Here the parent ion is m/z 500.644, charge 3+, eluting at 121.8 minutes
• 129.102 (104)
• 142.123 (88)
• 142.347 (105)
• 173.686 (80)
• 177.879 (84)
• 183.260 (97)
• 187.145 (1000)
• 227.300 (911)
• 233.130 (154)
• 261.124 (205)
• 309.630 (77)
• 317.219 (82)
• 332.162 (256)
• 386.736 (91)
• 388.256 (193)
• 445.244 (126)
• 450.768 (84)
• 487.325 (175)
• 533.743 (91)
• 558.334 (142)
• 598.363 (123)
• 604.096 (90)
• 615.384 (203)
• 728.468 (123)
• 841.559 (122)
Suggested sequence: TIPYALLLQVAGLK
Reliability: high, 90%
Modified residues: none
Calculated monoisotopic mass: 1498.9123 Da
Intensity explained: 63%
Backbone bonds with an ion: 6 of 13
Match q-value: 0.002
Observed mass: 1498.910 Da
Residues whose order the peaks leave open: T1-L6, G12-K14
Peak labels: 187.145 = a2; 332.162 = internal-PYA; 261.124 = internal-PY; 615.384 = y6; 388.256 = y4; 487.325 = y5; 233.130 = internal-PY-CO; 558.334 = internal-PYALL; 445.244 = internal-IPYA; 598.363 = y6-NH3; 728.468 = y7; 841.559 = y8; 129.102 = y1-H2O; 317.219 = y3

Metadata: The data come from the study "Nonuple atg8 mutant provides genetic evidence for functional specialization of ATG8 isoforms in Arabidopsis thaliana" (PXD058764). The biological source of the sample is Arabidopsis thaliana. The study tests whether the nine ATG8 isoforms of Arabidopsis thaliana have specialised functions, using a nonuple atg8 mutant complemented with single isoforms. Proximity labelling proteomics (TurboID fused to ATG8A or ATG8H, with TurboID alone as control) in seedlings under nitrogen starvation or control medium identifies isoform-specific interactors. Experimental condition: strain: Col-0; material: seedlings, 7-day-old; extract: streptavidin pull-down of biotinylated proteins, on-bead trypsin digest. Digest: trypsin. Fragmentation by HCD; spectra measured on Orbitrap Exploris 480.